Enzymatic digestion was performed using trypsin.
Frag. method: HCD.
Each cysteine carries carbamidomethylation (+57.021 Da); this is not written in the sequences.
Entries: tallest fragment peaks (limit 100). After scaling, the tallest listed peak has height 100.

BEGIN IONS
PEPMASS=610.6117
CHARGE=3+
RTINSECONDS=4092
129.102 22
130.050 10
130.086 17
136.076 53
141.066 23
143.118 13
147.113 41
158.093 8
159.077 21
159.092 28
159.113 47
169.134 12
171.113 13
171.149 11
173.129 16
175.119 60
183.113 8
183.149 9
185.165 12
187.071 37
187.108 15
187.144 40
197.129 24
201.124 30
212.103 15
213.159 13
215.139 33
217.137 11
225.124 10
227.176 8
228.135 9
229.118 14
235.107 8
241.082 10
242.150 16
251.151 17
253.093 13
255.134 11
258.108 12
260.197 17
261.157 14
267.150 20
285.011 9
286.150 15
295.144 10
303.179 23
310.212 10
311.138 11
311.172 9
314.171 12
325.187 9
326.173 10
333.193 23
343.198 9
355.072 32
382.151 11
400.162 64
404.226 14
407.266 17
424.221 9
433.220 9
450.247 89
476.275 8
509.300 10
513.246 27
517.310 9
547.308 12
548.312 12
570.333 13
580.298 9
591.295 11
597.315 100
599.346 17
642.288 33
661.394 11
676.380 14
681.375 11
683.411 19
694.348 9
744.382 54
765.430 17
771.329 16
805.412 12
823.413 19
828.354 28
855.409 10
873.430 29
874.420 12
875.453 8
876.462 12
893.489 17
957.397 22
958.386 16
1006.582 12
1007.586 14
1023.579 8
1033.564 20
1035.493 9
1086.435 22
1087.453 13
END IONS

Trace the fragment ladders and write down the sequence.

For the precursor at m/z 610.6117 in charge state 3+, the neutral mass is 1828.813 Da.

Beginning at water plus a proton (19.018), read the y ions from the C-terminus:
y1 175.119: +156.101 = R
y2 303.179: +128.060 = Q
y3 450.247: +147.068 = F
y4 597.315: +147.068 = F
y5 744.382: +147.067 = F
y6 873.430: +129.048 = E
Delta (MH+ - last y): 956.39 = an unresolved gap

b series, N-terminal residue first, counted from a proton (1.007):
b? 400.162: +399.155 = an unresolved gap
b? 513.246: +113.084 = L/I
b? 642.288: +129.042 = E
b? 771.329: +129.041 = E
b? 828.354: +57.025 = G
b? 957.397: +129.043 = E
b? 1086.435: +129.038 = E

Together the steps give [399.155 Da]LEEGEEFFFQR, with each open stretch written as its mass. Each L may be isoleucine.

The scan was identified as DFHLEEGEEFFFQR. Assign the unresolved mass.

Gap 399.155 -> DFH (399.154)
Peptide mass: 1828.806 Da (calculated).

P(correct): 0.99
Annotated peaks: y1 at 175.119; y2 at 303.179; y3 at 450.247; y4 at 597.315; y5 at 744.382; y6 at 873.430; b3 at 400.162; b4 at 513.246; b5 at 642.288; b6 at 771.329; b7 at 828.354; b8 at 957.397; b9 at 1086.435; y1-NH3 at 158.093; y2-NH3 at 286.150; y3-NH3 at 433.220; y6-H2O at 855.409; b3-H2O at 382.151; a2 at 235.107